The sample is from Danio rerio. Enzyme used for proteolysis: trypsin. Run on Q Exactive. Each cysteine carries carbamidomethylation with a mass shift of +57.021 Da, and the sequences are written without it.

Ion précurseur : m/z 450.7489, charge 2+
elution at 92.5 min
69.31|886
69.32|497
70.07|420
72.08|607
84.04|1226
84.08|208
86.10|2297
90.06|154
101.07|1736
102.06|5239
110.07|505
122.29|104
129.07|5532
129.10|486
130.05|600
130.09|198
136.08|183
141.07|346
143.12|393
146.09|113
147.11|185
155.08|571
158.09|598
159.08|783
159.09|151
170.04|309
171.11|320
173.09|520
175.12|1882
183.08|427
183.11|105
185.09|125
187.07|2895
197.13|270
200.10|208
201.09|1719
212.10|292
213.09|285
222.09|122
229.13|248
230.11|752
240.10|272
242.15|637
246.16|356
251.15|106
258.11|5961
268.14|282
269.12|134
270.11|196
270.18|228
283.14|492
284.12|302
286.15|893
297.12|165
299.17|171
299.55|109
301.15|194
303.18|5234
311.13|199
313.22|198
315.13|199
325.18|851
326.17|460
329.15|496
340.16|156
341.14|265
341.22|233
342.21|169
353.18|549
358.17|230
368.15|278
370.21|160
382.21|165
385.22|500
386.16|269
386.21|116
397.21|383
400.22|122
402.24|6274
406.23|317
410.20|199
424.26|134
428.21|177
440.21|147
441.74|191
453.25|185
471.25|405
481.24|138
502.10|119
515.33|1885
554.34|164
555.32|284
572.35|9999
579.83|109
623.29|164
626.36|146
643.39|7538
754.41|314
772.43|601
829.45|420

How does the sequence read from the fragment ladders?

The precursor's neutral mass is 899.483 Da, given m/z 450.7489 and charge 2+.

The y series goes from the C-terminus, and its starting value is water plus a proton (19.018):
y1 175.12: +156.10 = R
y2 246.16: +71.04 = A
y3 303.18: +57.02 = G
y4 402.24: +99.06 = V
y5 515.33: +113.09 = L/I
y6 572.35: +57.02 = G
y7 643.39: +71.04 = A
y8 772.43: +129.04 = E
y9 829.45: +57.02 = G
Subtracting the last y ion from MH+: 71.04 = A

Reading the b ions from the N-terminus, with a proton (1.007) as the start:
b? 129.07: +128.06 = a gap consistent with Q, or A + G
b? 258.11: +129.04 = E
b? 329.15: +71.04 = A
b? 386.16: +57.01 = G

The matched peptide reads AGEAGLVGAR and has a calculated mass of 899.482 Da. The steps do not tell L from I, so the letters chosen there are not shown by the ladders.

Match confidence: 0.99
Interpreted peaks: y1 175.12 | y2 246.16 | y3 303.18 | y4 402.24 | y5 515.33 | y6 572.35 | y7 643.39 | y8 772.43 | y9 829.45 | b2 129.07 | b3 258.11 | b4 329.15 | b5 386.16 | y1-NH3 158.09 | y2-NH3 229.13 | y3-NH3 286.15 | y4-NH3 385.22 | y6-NH3 555.32 | y7-NH3 626.36 | y8-H2O 754.41 | y9-H2O(2+) 406.23 | b3-H2O 240.10 | b4-H2O 311.13 | b5-H2O 368.15 | b6-H2O 481.24 | a2 101.07 | a3 230.11 | a4 301.15 | a5 358.17 | p-H2O(2+) 441.74 | internal GL-CO 143.12 | internal GE-CO 159.08 | internal GL 171.11 | internal EA-CO 173.09 | internal EA-H2O 183.08 | internal GE 187.07 | internal EA 201.09 | internal AGL 242.15 | internal GLV 270.18 | internal GEAG 315.13 | internal AGLV 341.22 | imm V 72.08 | imm E-H2O 84.04 | imm L/I 86.10 | imm E 102.06